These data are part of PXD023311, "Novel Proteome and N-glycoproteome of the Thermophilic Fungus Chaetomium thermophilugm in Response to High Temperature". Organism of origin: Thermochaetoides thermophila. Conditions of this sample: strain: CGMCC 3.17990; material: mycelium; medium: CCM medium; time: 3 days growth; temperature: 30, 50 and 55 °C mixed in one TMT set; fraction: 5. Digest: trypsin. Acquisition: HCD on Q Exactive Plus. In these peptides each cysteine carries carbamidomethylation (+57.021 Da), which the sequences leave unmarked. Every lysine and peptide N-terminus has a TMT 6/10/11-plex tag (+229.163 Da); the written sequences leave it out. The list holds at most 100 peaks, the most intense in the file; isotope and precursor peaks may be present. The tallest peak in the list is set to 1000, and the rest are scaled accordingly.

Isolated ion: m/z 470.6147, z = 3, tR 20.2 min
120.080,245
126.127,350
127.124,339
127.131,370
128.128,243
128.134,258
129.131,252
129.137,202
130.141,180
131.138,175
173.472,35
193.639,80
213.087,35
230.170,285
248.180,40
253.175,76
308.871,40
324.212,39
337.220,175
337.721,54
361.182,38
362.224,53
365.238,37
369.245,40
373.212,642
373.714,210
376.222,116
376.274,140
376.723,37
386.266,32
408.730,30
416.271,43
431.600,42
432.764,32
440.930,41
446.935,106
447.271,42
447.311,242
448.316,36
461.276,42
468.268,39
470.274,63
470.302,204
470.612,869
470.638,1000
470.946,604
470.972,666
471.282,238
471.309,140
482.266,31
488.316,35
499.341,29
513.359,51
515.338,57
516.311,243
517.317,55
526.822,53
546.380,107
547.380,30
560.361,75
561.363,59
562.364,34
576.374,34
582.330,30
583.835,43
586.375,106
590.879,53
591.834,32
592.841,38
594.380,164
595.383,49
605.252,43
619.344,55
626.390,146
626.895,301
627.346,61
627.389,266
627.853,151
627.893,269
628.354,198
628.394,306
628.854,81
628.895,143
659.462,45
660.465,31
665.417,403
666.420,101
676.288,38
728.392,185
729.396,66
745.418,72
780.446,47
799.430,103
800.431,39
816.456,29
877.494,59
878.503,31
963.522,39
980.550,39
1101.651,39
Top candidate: RFPDAFKA
ID confidence: 0.99
Formula: C61[13C]8H106N14[15N]2O15 | Theoretical neutral mass: 1408.8233 Da | Precursor error: -0.7 ppm | Backbone bonds with an ion: 6 of 7 | Taxon: Chaetomium thermophilum | Precursor neutral mass: 1408.822 Da | Stretches of unproven order: K7-A8
Identified fragments: y2 447.311, y3 594.380, y4 665.417, y5 780.446, y6 877.494, b1 386.266, b1^2+ 193.639, b4 745.418, b4^2+ 373.212, b5 816.456, b5^2+ 408.730, b6 963.522, b6^2+ 482.266, y3-18 576.374, b2-17 516.311, b4-17 728.392, b5-17 799.430, precursor^3+ 470.612, imm. F 120.080, tag ion 230.170, reporter ion 126.127, reporter ion 127.124, reporter ion 127.131, reporter ion 128.128, reporter ion 128.134, reporter ion 129.131, reporter ion 129.137, reporter ion 130.141, reporter ion 131.138, b4^2+ 13C 373.714, y2 13C 448.316, precursor^3+ 13C 470.946, precursor^3+ 13C2 471.282, b2-17 13C 517.317, y3 13C 595.383, y4 13C 666.420, b4-17 13C 729.396, b5-17 13C 800.431, y6 13C 878.503